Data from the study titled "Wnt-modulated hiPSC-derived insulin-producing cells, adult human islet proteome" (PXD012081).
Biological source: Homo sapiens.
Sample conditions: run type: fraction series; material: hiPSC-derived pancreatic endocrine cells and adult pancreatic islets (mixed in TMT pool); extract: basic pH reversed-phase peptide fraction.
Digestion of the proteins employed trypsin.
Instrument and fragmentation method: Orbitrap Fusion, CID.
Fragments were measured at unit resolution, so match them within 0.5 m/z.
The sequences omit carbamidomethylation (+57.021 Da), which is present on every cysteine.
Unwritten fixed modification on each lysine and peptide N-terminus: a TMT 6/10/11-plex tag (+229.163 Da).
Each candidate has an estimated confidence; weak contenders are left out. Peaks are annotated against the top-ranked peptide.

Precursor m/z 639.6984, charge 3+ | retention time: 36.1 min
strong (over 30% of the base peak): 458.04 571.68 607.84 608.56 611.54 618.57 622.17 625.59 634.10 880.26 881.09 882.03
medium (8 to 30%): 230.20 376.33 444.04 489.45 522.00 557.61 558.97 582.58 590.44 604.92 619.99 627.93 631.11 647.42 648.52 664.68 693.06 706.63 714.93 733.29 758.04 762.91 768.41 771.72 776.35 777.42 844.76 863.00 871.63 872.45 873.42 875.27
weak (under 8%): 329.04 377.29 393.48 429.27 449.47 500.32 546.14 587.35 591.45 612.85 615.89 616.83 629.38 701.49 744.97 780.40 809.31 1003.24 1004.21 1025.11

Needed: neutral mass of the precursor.
The calculation (m/z − 1.00728) × 3 returns 1916.073 Da.

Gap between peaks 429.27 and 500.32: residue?
The residue matching the gap of 71.05 is alanine (A), residue mass 71.04.

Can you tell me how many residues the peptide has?
Length: 13 residues.

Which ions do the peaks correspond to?
y1 +K: 376.33
y2 +I: 489.45
y3 +T: 590.44
y4 +G: 647.42
y5 +E: 776.35
y11++: 744.97
y12++ +Q: 809.31
b2 +AQ: 429.27
b3 +A: 500.32
b5++ +RE: 393.48
b6++ +E: 458.04
b7++ +Q: 522.00
b8++ +V: 571.68
b10++ +EG: 664.68
b11++ +T: 714.93
b12++ +I: 771.72
y4-H2O: 629.38
b5-NH3: 768.41
precursor-H2O+++: 634.10
y1 M+1: 377.29
y4 M+1: 648.52
y5 M+1: 777.42

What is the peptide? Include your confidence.
#1 AQAREEQVEGTIK (prob. 99%)

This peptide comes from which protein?
Dystonin (DST, Q03001), residues 5269 to 5281.

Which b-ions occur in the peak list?
b2, b3, b5, b6, b7, b8, b10, b11 and b12.

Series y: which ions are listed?
y1, y2, y3, y4, y5, y11 and y12.